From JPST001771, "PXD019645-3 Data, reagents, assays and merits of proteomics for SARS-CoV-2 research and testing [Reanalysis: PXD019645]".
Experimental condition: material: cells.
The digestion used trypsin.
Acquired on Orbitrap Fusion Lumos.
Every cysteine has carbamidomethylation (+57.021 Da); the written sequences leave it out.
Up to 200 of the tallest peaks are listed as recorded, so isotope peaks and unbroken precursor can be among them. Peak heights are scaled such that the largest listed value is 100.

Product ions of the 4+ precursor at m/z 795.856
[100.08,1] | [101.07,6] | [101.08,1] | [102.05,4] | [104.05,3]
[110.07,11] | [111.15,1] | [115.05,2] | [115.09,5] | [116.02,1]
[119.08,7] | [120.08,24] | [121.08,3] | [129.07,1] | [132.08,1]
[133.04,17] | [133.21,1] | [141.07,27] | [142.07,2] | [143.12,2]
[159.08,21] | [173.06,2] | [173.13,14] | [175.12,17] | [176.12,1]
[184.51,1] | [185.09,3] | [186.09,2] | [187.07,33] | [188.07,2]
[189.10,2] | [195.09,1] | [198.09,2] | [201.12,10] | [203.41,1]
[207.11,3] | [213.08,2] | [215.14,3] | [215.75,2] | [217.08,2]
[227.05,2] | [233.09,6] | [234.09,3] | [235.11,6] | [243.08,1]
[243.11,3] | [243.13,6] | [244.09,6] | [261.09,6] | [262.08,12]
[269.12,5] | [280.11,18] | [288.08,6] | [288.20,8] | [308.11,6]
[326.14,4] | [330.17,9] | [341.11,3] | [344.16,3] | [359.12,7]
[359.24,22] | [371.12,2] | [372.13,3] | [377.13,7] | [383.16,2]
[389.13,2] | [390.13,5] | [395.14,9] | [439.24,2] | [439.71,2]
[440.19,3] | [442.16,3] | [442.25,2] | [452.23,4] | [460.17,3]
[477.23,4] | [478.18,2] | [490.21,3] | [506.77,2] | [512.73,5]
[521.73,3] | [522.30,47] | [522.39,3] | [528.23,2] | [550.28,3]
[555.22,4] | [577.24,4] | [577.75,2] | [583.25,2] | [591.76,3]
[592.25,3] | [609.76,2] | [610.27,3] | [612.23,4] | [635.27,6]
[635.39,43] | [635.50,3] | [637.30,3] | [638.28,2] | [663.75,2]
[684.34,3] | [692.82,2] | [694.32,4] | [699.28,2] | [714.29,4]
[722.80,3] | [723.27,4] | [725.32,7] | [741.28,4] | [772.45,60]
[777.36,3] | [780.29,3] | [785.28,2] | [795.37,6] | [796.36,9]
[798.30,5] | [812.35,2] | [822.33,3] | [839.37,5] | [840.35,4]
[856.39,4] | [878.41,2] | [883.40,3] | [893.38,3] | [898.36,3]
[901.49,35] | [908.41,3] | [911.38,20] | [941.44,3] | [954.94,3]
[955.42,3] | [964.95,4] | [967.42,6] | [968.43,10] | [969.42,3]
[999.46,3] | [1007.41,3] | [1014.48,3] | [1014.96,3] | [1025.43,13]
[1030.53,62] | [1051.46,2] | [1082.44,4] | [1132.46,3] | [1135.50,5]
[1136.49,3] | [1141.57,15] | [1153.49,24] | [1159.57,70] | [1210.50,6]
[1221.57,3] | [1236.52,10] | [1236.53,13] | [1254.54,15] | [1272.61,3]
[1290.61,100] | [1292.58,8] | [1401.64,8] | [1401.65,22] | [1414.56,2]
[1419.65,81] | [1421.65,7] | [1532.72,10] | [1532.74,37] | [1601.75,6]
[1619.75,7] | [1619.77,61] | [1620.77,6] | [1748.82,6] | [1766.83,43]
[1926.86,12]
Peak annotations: 175.12 -> y1, 288.20 -> y2, 359.24 -> y3, 522.30 -> y4, 635.39 -> y5, 772.45 -> y6, 901.49 -> y7, 1030.53 -> y8, 1159.57 -> y9, 1290.61 -> y10, 1419.65 -> y11, 1532.74 -> y12, 1619.77 -> y13, 1766.83 -> y14, 1926.86 -> y15, 1135.50 -> y19^2+, 187.07 -> b2, 244.09 -> b3, 359.12 -> b4, 460.17 -> b5, 741.28 -> b8, 798.30 -> b9, 911.38 -> b10, 1025.43 -> b12, 1153.49 -> b13, 577.24 -> b13^2+, 1254.54 -> b14, 1414.56 -> b15, 442.25 -> y7-H2O^2+, 1141.57 -> y9-H2O, 1272.61 -> y10-H2O, 637.30 -> y10-NH3^2+, 1401.65 -> y11-H2O, 1601.75 -> y13-H2O, 1748.82 -> y14-H2O, 954.94 -> y15-H2O^2+, 955.42 -> y15-NH3^2+, 341.11 -> b4-H2O, 442.16 -> b5-H2O, 723.27 -> b8-H2O, 780.29 -> b9-H2O, 1007.41 -> b12-H2O, 1236.53 -> b14-H2O, 159.08 -> a2, 115.05 -> GG internal, 173.06 -> DG internal, 173.13 -> SL-CO internal, 186.09 -> GQ internal, 195.09 -> HG internal, 201.12 -> SL internal, 207.11 -> FS-CO internal, 215.14 -> LE-CO internal, 233.09 -> EM-CO internal, 234.09 -> TC-CO internal, 235.11 -> FS internal, 243.08 -> EM-H2O internal, 243.11 -> GGQ internal, 243.13 -> LE internal, 261.09 -> EM internal, 262.08 -> TC internal, 280.11 -> CF-CO internal, 288.08 -> DGD internal, 308.11 -> CF internal, 330.17 -> SLE internal, 344.16 -> GGQT internal, 377.13 -> CFS-H2O internal, 383.16 -> TGSH internal, 390.13 -> EME internal, 395.14 -> CFS internal, 477.23 -> FSLE internal, 101.07 -> Imm-Q, 102.05 -> Imm-E, 104.05 -> Imm-M, 110.07 -> Imm-H, 120.08 -> Imm-F, 133.04 -> Imm-C(cam), 121.08 -> Imm-F M+1, 176.12 -> y1 M+1, 188.07 -> b2 M+1, 1620.77 -> y13 M+1
Peptide call: ADGDTGSHGLGGQTCFSLEMEEEHLYALR
How sure: 99%
Chemical formula: C133H202N38O49S2; Calculated monoisotopic mass: 3179.3924 Da; Matched intensity: 78%; Observed mass: 3179.395 Da